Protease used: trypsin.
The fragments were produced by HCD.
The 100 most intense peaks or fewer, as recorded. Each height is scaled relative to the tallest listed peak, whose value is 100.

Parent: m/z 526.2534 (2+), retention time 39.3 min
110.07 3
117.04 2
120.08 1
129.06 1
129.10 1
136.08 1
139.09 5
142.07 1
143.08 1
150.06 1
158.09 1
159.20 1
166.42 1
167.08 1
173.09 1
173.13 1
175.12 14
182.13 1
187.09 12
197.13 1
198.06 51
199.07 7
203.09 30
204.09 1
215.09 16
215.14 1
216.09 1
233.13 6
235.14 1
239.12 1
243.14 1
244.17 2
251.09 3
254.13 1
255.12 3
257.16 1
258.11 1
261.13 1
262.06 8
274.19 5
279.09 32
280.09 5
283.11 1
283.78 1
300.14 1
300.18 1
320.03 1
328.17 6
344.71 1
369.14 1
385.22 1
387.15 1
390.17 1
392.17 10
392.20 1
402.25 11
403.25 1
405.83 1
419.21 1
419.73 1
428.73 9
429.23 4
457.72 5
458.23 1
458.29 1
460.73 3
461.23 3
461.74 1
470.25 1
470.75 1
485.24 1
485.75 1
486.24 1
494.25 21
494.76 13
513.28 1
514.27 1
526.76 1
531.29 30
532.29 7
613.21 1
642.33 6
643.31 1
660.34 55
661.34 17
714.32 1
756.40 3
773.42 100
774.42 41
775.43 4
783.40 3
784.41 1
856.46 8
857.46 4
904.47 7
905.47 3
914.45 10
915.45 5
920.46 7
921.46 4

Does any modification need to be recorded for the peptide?
Yes, it carries oxidation on M2.

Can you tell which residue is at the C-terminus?
Arginine, i.e. R.

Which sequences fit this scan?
{"MM[Oxidation]LEEQVR": "95%"}

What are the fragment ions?
175.12 y1 +R, 274.19 y2 +V, 402.25 y3 +Q, 531.29 y4 +E, 660.34 y5 +E, 773.42 y6 +L, 920.46 y7 +M[Oxidation], 460.73 y7^2, 279.09 b2 +MM[Oxidation], 392.17 b3 +L, 158.09 y1-NH3, 257.16 y2-NH3, 385.22 y3-NH3, 513.28 y4-H2O, 642.33 y5-H2O, 643.31 y5-NH3, 756.40 y6-NH3, 856.46 y7-CH4SO, 428.73 y7-CH4SO^2, 215.09 b2-CH4SO, 328.17 b3-CH4SO, 714.32 b6-CH4SO, 251.09 a2, 494.25 parent-CH4SO^2, 215.14 int. LE-CO, 233.13 int. M[Oxidation]L-CO, 243.14 int. LE, 258.11 int. EQ, 261.13 int. M[Oxidation]L, 369.14 int. EEQ-H2O, 387.15 int. EEQ, 390.17 int. M[Oxidation]LE, 216.09 b2-CH4SO M+1, 280.09 b2 M+1, 403.25 y3 M+1, 429.23 y7-CH4SO^2 M+1, 461.23 y7^2 M+1, 461.74 y7^2 M+2, 494.76 parent-CH4SO^2 M+1, 532.29 y4 M+1, 661.34 y5 M+1, 774.42 y6 M+1, 775.43 y6 M+2, 857.46 y7-CH4SO M+1, 921.46 y7 M+1

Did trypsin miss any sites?
No missed sites.

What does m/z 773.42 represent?
For m/z 773.42, the assignment is y6: the last 6 residues (LEEQVR), charge 1+.

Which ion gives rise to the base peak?
The peak at m/z 773.42 is the ion y6, which here means the last 6 residues (LEEQVR), charge 1+.